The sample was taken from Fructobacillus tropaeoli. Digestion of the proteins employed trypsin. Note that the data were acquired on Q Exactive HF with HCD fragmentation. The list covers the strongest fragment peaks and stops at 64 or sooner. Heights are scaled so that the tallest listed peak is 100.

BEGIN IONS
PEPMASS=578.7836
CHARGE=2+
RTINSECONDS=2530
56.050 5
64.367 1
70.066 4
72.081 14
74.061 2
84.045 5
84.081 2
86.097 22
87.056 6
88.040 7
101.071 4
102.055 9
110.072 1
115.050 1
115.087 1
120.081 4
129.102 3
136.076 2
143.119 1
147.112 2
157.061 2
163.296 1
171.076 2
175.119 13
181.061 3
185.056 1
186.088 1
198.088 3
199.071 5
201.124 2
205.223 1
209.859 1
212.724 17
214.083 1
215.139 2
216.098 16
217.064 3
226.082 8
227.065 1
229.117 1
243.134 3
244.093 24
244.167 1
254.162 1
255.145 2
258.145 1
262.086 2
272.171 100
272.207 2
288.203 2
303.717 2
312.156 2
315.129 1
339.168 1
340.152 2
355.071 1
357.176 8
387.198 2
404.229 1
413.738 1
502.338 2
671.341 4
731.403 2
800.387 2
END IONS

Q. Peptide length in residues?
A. 10 residues.

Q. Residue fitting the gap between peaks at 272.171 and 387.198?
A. A gap of 115.027 fits aspartate (D), residue mass 115.027.

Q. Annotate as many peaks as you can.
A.
mz,ion
70.066,imm(P)
72.081,imm(V)
84.045,imm(E-H2O)
86.097,imm(L/I)
87.056,a1
88.040,imm(D)
102.055,imm(E)
175.119,y1
186.088,int. NA
215.139,int. EL-CO
216.098,a2
226.082,b2-H2O
227.065,b2-NH3
243.134,int. EL
244.093,b2
254.162,y2-H2O
255.145,y2-NH3
272.171,y2
312.156,int. VDP
315.129,int. ENA
339.168,b3-H2O
340.152,b3-NH3
357.176,b3
387.198,y3
671.341,y6
800.387,y7

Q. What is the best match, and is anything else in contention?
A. NELENAVDPR, probability 0.99

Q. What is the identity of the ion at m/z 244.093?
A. What appears at m/z 244.093 is b2, namely the first 2 residues (NE), charge 1+.